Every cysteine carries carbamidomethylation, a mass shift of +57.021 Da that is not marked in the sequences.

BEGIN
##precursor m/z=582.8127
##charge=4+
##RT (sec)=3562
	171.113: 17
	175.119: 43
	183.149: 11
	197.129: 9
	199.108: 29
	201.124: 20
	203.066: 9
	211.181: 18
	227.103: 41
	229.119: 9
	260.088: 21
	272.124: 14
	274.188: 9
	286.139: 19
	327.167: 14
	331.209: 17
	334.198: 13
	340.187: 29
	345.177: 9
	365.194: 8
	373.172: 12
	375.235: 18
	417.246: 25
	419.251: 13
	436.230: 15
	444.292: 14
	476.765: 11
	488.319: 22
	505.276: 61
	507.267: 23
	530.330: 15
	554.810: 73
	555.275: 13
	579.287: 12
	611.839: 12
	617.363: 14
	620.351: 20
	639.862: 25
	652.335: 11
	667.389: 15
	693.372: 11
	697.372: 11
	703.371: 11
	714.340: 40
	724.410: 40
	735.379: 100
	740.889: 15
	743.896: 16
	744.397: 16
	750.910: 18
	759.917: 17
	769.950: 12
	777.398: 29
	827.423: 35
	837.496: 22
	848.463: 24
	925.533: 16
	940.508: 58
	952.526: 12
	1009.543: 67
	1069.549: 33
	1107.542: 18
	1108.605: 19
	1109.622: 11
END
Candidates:
#1 GVAHAALDISDGLVGDLGHILER (secure)
Elemental formula: C101H166N30O33
Theoretical neutral mass: 2327.2234 Da
Precursor error: -0.7 ppm
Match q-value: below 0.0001
Source protein: Thiamine-monophosphate kinase (thiL, Q0K6Z2)
Protein positions: 262-284
Observed mass: 2327.222 Da
Peak labels: 171.11 (internal-VA), 175.12 (y_1), 201.12 (internal-IS), 203.07 (internal-SD), 229.12 (internal-LD), 260.09 (internal-SDG), 272.12 (internal-VGD), 286.14 (internal-DGL), 334.20 (y_5^2), 365.19 (b_4), 373.17 (internal-ISDG), 417.25 (y_3), 419.25 (y_7^2), 436.23 (b_5), 476.77 (y_8^2), 505.28 (y_9^2), 507.27 (b_6), 530.33 (y_4), 554.81 (y_10^2), 620.35 (b_7), 639.86 (y_12^2), 667.39 (y_5), 697.37 (y_13^2), 724.41 (y_6), 735.38 (b_8), 740.89 (y_14^2), 837.50 (y_7), 848.46 (b_9), 952.53 (y_8), 1009.54 (y_9), 1107.54 (b_12), 1108.61 (y_10)

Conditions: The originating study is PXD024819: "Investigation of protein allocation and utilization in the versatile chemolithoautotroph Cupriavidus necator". In terms of species, the sample is from Cupriavidus necator H16. Recorded for this sample: strain: H16 (DSM 428); genome: GCA_000009285.2; material: whole cells; setting: chemostat steady state; medium: minimal medium, ammonium limitation (fructose carbon source); dilution rate: 0.25 per hour. The protein sample was treated with trypsin for digestion. These are HCD spectra acquired on Q Exactive HF.